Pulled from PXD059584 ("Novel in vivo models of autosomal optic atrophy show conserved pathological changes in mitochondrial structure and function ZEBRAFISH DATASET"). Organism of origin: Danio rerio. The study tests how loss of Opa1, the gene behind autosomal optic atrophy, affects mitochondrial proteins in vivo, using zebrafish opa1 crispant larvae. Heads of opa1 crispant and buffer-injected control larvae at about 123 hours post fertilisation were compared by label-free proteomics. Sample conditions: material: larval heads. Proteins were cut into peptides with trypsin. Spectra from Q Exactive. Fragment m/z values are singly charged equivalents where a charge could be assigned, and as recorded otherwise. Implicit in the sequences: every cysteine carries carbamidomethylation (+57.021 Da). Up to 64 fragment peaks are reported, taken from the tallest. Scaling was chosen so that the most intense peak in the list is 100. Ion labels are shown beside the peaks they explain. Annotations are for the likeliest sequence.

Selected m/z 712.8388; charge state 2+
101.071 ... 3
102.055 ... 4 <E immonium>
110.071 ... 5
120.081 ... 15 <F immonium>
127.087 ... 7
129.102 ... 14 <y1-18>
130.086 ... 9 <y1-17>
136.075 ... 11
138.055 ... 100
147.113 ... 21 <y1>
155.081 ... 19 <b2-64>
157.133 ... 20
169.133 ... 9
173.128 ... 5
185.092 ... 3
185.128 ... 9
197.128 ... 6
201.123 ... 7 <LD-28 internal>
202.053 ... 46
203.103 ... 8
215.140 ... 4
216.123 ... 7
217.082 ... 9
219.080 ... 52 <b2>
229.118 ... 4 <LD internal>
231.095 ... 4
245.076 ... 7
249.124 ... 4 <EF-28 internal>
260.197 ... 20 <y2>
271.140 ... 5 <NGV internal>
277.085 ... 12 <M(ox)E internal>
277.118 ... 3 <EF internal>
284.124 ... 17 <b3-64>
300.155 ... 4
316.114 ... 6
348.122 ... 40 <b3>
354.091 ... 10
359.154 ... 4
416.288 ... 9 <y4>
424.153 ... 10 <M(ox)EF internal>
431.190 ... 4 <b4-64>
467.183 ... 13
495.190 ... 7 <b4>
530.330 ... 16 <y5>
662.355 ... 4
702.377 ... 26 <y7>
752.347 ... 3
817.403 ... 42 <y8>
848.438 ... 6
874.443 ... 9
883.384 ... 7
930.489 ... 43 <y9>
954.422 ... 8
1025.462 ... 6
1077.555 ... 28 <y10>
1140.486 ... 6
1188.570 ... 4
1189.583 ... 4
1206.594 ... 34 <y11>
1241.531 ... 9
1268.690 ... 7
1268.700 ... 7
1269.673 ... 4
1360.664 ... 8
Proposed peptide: AM(ox)EFLDGDNGVLK, probability 99%
Mods: oxidation on M2; Molecular formula: C61H97N15O22S; Calculated monoisotopic mass: 1423.6653 Da; From protein: Copine-3 (cpne1, A0A8M2BH47); Residues: 468-480